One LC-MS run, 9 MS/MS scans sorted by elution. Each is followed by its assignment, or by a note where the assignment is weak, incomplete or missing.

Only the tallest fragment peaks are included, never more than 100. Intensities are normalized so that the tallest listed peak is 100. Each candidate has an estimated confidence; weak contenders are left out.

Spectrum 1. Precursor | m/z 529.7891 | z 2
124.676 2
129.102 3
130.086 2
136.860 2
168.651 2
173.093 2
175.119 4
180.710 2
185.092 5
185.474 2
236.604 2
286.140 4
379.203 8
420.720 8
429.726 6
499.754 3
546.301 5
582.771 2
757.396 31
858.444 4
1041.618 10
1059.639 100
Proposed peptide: no reliable match

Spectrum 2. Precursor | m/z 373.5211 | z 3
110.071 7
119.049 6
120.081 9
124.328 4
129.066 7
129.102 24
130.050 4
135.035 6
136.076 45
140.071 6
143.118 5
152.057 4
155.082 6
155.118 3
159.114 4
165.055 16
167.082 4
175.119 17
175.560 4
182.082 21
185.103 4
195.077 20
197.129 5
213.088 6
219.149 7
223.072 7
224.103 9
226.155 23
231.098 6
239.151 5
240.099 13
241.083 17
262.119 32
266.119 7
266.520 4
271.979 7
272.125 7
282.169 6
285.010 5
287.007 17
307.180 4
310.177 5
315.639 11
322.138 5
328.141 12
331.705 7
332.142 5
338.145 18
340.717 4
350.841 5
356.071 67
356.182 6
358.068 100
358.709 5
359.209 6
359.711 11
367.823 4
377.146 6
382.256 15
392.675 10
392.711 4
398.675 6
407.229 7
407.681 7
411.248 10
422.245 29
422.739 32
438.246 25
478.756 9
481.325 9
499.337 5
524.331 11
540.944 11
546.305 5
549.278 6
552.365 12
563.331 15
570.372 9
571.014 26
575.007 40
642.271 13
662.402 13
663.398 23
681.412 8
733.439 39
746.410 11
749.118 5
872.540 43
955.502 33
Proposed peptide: [Gln->pyro-Glu]-QESEVPYKR (55%)
Peak labels: {"175.119": "y1", "563.331": "y4", "282.169": "y4²⁺", "662.402": "y5", "331.705": "y5²⁺", "241.083": "b2", "546.305": "y4-NH3", "223.072": "b2-H2O", "213.088": "a2", "136.076": "Imm-Y"}

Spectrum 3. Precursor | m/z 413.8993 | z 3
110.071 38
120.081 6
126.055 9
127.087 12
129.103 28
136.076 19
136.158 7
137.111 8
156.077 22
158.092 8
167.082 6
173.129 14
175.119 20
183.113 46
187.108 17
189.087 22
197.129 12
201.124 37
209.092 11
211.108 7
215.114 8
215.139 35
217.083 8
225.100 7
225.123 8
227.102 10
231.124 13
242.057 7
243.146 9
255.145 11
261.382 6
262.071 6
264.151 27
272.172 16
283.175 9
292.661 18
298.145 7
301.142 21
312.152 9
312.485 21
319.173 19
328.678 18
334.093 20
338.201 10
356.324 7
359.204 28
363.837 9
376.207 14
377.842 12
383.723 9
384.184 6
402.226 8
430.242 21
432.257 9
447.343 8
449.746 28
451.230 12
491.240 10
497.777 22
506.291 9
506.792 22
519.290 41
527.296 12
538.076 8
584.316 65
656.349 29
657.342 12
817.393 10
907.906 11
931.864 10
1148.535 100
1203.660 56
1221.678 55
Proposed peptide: EVLNKHSLSGR (99%)
Source protein: Heterogeneous nuclear ribonucleoprotein M (HNRNPM, P52272); Organism: Homo sapiens
Peak labels: {"175.119": "y1", "319.173": "y3", "432.257": "y4", "519.290": "y5", "656.349": "y6", "328.678": "y6²⁺", "449.746": "y8²⁺", "506.291": "y9²⁺", "158.092": "y1-NH3", "215.114": "y2-NH3", "383.723": "y7-H2O²⁺", "497.777": "y9-NH3²⁺", "211.108": "b2-H2O", "201.124": "a2", "110.071": "Imm-H"}

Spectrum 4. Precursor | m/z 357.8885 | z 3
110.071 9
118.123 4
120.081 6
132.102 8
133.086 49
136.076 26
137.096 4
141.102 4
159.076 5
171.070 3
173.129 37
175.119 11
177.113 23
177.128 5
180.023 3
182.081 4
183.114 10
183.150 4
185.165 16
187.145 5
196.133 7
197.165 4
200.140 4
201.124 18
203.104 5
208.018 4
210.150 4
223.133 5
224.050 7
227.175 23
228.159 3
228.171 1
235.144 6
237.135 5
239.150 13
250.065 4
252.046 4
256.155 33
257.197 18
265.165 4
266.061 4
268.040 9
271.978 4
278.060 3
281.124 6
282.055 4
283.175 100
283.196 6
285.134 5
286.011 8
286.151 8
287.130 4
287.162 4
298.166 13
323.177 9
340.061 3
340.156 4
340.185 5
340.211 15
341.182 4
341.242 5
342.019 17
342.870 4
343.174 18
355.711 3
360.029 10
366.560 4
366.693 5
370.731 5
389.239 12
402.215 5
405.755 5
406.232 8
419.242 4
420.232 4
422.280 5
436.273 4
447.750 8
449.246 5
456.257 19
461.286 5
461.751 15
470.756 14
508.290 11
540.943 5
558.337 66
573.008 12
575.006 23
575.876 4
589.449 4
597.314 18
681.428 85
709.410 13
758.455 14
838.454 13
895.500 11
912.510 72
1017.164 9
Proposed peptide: TVISLPAKSR (75%)
Peak labels: {"175.119": "y1", "461.286": "y4", "558.337": "y5", "758.455": "y7", "436.273": "y8²⁺", "201.124": "b2", "405.755": "b8²⁺", "370.731": "y7-H2O²⁺", "183.114": "b2-H2O", "173.129": "a2"}

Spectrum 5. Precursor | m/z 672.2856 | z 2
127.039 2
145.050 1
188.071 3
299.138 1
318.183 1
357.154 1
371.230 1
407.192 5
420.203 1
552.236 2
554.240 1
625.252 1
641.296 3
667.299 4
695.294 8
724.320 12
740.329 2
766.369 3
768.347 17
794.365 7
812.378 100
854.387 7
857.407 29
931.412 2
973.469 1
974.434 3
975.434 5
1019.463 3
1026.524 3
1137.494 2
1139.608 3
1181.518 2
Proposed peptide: none found

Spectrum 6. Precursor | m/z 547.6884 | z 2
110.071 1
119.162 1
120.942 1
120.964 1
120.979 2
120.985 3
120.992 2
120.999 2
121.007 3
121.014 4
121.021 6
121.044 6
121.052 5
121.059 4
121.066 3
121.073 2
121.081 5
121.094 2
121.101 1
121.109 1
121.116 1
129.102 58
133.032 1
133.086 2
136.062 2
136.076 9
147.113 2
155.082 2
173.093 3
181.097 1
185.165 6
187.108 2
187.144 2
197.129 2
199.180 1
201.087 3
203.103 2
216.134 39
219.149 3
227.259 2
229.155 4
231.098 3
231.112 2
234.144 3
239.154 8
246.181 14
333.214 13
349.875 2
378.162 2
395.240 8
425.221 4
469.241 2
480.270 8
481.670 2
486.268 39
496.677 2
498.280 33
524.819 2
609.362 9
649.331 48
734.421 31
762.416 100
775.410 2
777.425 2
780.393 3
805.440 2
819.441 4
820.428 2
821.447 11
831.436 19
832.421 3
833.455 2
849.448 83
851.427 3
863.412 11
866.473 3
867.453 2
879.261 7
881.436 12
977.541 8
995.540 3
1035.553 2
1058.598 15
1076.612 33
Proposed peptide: unknown
Some peaks fit a peptide that may have been co-isolated: RLTDYISKV (2+, m/z 547.81): y2 246.181, y3 333.214, b4 486.268, y5 609.362, b5 649.331, b6 762.416, b7 849.448, b8 977.541

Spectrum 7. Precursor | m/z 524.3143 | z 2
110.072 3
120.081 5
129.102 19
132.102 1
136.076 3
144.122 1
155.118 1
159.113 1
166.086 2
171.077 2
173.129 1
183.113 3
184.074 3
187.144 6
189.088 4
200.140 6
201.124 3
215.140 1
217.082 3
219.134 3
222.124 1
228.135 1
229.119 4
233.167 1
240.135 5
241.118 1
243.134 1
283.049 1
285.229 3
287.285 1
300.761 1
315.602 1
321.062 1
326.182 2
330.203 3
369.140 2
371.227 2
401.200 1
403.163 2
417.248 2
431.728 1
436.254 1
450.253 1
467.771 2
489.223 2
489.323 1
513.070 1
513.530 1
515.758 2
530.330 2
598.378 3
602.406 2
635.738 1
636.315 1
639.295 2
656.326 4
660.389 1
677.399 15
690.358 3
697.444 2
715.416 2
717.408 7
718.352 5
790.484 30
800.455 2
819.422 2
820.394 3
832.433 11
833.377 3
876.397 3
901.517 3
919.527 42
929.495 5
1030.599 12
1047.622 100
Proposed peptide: KEIFLREL (98%)
Peak labels: {"132.102": "y1", "417.248": "y3", "530.330": "y4", "677.399": "y5", "790.484": "y6", "919.527": "y7", "371.227": "b3", "243.134": "y2-H2O", "901.517": "y7-H2O", "240.135": "b2-H2O", "241.118": "b2-NH3", "450.253": "b7-NH3²⁺", "1047.622": "prec", "120.081": "Imm-F"}

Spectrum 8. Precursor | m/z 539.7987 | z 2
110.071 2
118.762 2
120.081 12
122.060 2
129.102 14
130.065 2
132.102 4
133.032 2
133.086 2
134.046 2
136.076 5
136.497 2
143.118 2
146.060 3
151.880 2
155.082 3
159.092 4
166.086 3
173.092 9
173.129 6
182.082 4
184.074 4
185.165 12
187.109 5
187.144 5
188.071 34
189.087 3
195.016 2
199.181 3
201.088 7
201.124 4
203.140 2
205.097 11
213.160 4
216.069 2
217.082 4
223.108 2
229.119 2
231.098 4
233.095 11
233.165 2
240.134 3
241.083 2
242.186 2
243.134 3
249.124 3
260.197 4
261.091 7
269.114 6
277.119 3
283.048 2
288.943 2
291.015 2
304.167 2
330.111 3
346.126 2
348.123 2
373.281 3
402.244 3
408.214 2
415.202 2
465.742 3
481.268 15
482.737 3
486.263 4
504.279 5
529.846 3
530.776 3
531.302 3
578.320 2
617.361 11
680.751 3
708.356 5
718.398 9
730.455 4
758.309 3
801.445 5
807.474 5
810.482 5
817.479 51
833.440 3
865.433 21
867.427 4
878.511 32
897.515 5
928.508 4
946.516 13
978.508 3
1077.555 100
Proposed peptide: AEAGVRLLSY (75%)
Peak labels: {"182.082": "y1", "269.114": "y2", "807.474": "y7", "878.511": "y8", "504.279": "y9²⁺", "201.088": "b2", "810.482": "b8", "897.515": "b9", "173.092": "a2", "136.076": "Imm-Y"}

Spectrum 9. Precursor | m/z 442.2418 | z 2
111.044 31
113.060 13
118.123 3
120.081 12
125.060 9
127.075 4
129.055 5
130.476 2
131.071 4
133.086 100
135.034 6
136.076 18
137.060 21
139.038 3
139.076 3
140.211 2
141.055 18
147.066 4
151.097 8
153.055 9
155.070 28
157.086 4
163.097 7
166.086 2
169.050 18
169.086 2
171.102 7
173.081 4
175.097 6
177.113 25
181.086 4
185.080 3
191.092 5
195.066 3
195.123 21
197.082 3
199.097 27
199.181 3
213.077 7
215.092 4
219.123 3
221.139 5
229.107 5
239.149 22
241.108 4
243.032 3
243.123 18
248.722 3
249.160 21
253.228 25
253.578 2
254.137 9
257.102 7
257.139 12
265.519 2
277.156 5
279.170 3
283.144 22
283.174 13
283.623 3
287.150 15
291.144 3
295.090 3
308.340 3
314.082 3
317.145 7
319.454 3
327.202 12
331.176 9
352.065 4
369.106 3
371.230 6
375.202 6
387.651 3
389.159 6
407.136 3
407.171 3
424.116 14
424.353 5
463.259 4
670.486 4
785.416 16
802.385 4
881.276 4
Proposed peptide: unassigned

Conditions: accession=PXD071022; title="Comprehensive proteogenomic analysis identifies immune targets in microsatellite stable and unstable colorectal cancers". Sample species: Homo sapiens. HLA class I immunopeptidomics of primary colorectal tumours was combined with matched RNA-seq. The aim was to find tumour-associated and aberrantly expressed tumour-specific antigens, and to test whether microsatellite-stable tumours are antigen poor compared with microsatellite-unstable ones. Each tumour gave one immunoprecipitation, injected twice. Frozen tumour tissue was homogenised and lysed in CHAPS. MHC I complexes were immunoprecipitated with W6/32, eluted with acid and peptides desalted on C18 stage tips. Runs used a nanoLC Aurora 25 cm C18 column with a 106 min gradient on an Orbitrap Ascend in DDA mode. Sample details: material: primary tumor tissue (colon); clinical group: colorectal adenocarcinoma; extract: HLA class I peptides (W6/32 immunoprecipitation). The peptides were not produced by a protease digestion step. Data were collected on Orbitrap Ascend.